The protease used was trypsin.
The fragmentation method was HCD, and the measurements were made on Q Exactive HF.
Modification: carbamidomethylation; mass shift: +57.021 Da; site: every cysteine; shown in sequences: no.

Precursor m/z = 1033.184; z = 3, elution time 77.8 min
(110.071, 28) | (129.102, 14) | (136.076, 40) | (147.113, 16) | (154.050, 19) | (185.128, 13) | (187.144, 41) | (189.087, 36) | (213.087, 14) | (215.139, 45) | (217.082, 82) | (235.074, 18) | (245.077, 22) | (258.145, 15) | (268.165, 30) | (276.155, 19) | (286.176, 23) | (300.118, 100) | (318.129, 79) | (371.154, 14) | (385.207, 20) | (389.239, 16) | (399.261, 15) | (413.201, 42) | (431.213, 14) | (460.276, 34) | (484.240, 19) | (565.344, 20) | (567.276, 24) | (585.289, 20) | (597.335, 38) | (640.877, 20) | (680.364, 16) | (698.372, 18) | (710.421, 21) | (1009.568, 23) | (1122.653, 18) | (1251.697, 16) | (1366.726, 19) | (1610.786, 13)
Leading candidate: SETIATLLAEDETLDEN(+0.98)ELGEILHAIEK (98%)
Mods: deamidation on N17
Calculated mass: 3096.5238 Da
Share of listed intensity explained: 81%
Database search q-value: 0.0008
Precursor neutral mass: 3096.530 Da
Order taken from the database: S1-E2, A5-L14, D15-E16, G20-I22
Fragment assignments: H immonium = 110.07, y1-H2O = 129.10, y1 = 147.11, int. IA = 185.13, int. TI-CO = 187.14, a2 = 189.09, int. TI = 215.14, b2 = 217.08, int. ED = 245.08, y2-H2O = 258.15, int. TIA-H2O = 268.17, y2 = 276.16, int. TIA = 286.18, b3-H2O = 300.12, b3 = 318.13, y3 = 389.24, int. IATL = 399.26, b4-H2O = 413.20, b4 = 431.21, y4 = 460.28, b5-H2O = 484.24, b6-H2O = 585.29, y5 = 597.34, b7-H2O = 698.37, y6 = 710.42, y9 = 1009.57, y10 = 1122.65, y11 = 1251.70, y12 = 1366.73, y14 = 1610.79